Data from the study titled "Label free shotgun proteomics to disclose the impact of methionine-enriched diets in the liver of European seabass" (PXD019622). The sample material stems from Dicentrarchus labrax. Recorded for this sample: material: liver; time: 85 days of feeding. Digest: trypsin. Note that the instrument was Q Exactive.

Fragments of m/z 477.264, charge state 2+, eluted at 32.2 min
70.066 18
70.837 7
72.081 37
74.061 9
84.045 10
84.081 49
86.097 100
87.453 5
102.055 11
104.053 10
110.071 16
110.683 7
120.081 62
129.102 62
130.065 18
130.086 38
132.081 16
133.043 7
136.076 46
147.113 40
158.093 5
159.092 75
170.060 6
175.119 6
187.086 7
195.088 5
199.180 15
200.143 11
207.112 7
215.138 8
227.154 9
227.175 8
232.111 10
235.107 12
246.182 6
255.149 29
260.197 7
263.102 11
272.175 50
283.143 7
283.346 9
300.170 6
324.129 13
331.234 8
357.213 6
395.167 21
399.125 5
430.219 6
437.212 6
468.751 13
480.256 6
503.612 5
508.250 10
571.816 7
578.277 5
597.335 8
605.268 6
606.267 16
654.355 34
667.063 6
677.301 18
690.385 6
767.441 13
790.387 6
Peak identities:
84.045: Imm-E-H2O
84.081: Imm-K-NH3
86.097: Imm-L/I
102.055: Imm-E
110.071: Imm-H
129.102: y1-H2O
130.086: y1-NH3
147.113: y1
159.092: Imm-W
260.197: y2
272.175: a2
300.170: b2
324.129: internal-GHE
331.234: y3
395.167: internal-GHEA
437.212: internal-LGHE
468.751: precursor-NH3 2+
597.335: y5
654.355: y6
767.441: y7
Candidates, best first:
#1 WLGHEALK (99%)
PTMs: none
Chemical formula: C45H68N12O11
Calculated mass: 952.5131 Da
Matched intensity: 52%
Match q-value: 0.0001
Organism: Dicentrarchus labrax
Residues whose order the peaks leave open: H4-E5